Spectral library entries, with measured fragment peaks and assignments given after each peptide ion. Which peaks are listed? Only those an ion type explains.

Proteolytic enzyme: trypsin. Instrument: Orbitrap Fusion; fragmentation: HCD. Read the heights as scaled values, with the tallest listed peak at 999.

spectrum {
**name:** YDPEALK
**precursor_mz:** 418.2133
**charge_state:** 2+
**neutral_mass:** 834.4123
|MZ|Rel. Int.|assignment|
|---|---|---|
|672.3558|56|y6|
|557.3291|607|y5|
|460.2765|74|y4|
|442.2664|25|y4-18|
|413.1665|34|internal-DPEA|
|411.2240|103|internal-PEAL|
|342.1293|22|internal-DPE|
|331.2338|172|y3|
|298.1395|340|internal-PEA|
|279.1680|184|y5^2|
|279.0974|121|b2|
|260.1967|94|y2|
|251.1024|250|a2|
|227.1023|128|internal-PE|
|199.1074|49|internal-PE-28|
|185.1282|23|internal-AL|
|157.1333|57|internal-AL-28|
|147.1125|194|y1|
|136.0755|999|Imm-Y|
|130.0861|112|y1-17|
|129.1021|190|y1-18|
|102.0548|29|Imm-E|
}
Est. probability: 99%

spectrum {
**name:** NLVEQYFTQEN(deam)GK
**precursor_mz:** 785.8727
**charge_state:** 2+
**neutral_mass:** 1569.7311
|MZ|Rel. Int.|assignment|
|---|---|---|
|1343.6206|186|y11|
|1244.5454|336|y10|
|995.4754|173|b8|
|987.4424|180|y8|
|824.3802|265|y7|
|677.3113|261|y6|
|357.1770|120|internal-VEQ|
|327.2026|382|b3|
|319.1629|113|y3|
|228.1340|605|b2|
|204.1340|201|y2|
|200.1391|995|a2|
|186.1234|115|y2-18|
|147.1125|324|y1|
|136.0755|999|Imm-Y|
}
Est. probability: 99%

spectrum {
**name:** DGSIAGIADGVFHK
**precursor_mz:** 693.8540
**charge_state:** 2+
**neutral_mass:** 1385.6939
|MZ|Rel. Int.|assignment|
|---|---|---|
|1014.5344|999|y10|
|943.4984|883|y9|
|773.3932|683|y7|
|587.3295|343|y5|
|431.2391|353|y3|
|355.1607|454|b4-18|
|284.1713|353|y2|
|260.0872|852|b3|
|242.1494|304|internal-IAG|
|242.0765|474|b3-18|
|147.1123|912|y1|
|130.0860|420|y1-17|
|129.1019|941|y1-18|
}
Est. probability: 99%

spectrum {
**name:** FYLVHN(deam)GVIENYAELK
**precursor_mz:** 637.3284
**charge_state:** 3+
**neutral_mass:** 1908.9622
|MZ|Rel. Int.|assignment|
|---|---|---|
|931.4647|497|b8|
|866.4235|427|y7|
|737.3801|359|y6|
|694.3467|182|y12^2|
|623.3417|220|y5|
|460.2757|226|y4|
|389.2386|132|y3|
|371.2284|148|y3-18|
|350.2180|138|internal-LVH|
|311.1385|391|b2|
|283.1436|999|a2|
|260.1964|443|y2|
}
Est. probability: 95%